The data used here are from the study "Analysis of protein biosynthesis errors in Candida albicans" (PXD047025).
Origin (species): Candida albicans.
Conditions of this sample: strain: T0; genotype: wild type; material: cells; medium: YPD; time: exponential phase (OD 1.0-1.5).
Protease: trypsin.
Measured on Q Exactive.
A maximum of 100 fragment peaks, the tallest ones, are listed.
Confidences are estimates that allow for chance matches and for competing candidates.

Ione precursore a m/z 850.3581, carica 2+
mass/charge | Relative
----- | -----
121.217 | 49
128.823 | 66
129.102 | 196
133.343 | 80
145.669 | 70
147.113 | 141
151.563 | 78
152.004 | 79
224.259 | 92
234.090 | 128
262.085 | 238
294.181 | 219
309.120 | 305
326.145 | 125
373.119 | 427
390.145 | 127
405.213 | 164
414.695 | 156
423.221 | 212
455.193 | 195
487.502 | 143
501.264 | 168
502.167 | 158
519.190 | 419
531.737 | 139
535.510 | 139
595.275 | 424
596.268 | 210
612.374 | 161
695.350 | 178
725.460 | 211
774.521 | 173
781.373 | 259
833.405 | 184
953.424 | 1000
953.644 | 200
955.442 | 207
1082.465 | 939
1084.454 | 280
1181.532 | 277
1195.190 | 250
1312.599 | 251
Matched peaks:
147.113 → y1 +K
294.181 → y2 +F
423.221 → y3 +E
595.275 → y5 +GD
781.373 → y7 +SV
953.424 → y9 +GD
1082.465 → y10 +E
1181.532 → y11 +V
262.085 → b2 +(cam)-M(ox)G
390.145 → b3 +Q
519.190 → b4 +E
129.102 → y1-H2O
405.213 → y3-H2O
326.145 → b3-CH4SO
373.119 → b3-NH3
502.167 → b4-NH3
234.090 → a2
Best candidate: (cam)-M(ox)GQEVEGDSVGDEFK (moderate)
Measured neutral mass: 1698.702 Da